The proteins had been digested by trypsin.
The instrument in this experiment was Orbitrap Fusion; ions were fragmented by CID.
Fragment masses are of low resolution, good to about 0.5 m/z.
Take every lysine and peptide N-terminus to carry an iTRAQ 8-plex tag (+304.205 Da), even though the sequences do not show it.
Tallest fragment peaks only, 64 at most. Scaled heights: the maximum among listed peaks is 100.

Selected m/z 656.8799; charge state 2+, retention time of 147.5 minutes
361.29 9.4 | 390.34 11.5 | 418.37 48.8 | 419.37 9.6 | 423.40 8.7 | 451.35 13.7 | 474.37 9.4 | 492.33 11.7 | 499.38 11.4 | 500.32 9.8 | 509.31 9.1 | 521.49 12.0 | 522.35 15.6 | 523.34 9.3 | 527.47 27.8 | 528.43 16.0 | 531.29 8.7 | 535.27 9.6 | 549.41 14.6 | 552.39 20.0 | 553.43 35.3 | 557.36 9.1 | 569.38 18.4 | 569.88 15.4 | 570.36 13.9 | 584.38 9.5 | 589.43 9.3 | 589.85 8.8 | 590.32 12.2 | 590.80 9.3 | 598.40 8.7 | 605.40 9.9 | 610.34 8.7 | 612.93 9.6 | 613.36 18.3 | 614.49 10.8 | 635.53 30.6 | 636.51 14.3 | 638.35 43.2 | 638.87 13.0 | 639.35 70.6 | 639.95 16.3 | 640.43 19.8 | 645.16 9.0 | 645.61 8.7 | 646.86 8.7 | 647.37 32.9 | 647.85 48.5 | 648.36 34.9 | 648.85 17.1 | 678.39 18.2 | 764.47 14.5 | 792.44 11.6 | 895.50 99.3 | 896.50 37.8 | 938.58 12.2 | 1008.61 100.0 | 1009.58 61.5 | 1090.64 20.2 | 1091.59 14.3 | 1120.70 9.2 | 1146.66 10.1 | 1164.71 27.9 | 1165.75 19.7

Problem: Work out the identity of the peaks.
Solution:
- y7, 895.50
- b1, 418.37
- p-H2O²⁺, 647.85
- y7 M+1, 896.50
- y5, 635.53
- b3, 678.39
- b2, 549.41
- y6, 764.47
- y5 M+1, 636.51
- b5, 938.58
- a2, 521.49
- a1, 390.34
- b1 M+1, 419.37
- b7-H2O, 1120.70
- b2-H2O, 531.29

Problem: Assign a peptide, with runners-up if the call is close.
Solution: IMEFLSLR, 90%

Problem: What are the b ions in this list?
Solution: b1, b2, b3 and b5.

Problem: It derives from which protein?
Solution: 11-beta-hydroxysteroid dehydrogenase 1 (Hsd11b1, P16232), residues 271 to 278.

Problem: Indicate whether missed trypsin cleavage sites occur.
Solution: Missed sites: 0.

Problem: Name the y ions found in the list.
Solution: y5, y6 and y7.